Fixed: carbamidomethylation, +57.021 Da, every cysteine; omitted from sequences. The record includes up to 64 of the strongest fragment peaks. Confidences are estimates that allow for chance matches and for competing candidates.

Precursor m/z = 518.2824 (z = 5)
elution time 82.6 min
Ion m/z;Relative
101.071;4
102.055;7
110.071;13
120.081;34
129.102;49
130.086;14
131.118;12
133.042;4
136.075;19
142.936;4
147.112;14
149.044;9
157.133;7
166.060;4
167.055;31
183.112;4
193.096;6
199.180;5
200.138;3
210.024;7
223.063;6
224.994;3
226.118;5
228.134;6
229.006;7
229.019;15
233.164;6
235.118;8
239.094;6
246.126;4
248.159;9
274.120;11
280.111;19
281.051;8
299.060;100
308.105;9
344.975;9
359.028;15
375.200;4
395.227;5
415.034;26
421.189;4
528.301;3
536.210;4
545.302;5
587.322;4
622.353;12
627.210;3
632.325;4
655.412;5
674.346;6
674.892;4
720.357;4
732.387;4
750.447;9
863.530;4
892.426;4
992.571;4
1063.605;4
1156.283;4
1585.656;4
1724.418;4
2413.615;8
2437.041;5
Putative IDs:
#1 LCFLDKVEPHATIAEIKNLFTK [confident, 99%]
Modified residues: only the fixed ones; Monoisotopic mass: 2586.3880 Da; Mass error: -4.8 ppm; Matched intensity: 33%; Bond coverage: 12 of 21; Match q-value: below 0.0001; Protein match: Very-long-chain enoyl-CoA reductase (TECR, Q9NZ01); Measured neutral mass: 2586.376 Da
Fragment assignments:
m/z 129.102: y1-H2O
m/z 120.081: immonium F
m/z 130.086: y1-NH3
m/z 147.112: y1
m/z 110.071: immonium H
m/z 622.353: y5
m/z 274.120: b2
m/z 248.159: y2
m/z 750.447: y6
m/z 102.055: immonium E
m/z 395.227: y3
m/z 863.530: y7
m/z 421.189: b3
m/z 133.042: immonium C(cam)
m/z 992.571: y8
m/z 375.200: internal NLF
m/z 246.126: a2
m/z 1063.605: y9
m/z 674.892: y12++
m/z 528.301: y14+++

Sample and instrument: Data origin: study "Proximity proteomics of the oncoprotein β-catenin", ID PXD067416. The sample was prepared from Homo sapiens. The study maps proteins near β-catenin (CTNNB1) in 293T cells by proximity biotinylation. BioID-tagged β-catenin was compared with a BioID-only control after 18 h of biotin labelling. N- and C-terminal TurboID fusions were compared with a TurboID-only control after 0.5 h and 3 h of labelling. Enzyme used for proteolysis: trypsin. MS/MS on LTQ Orbitrap Velos, fragmentation by HCD.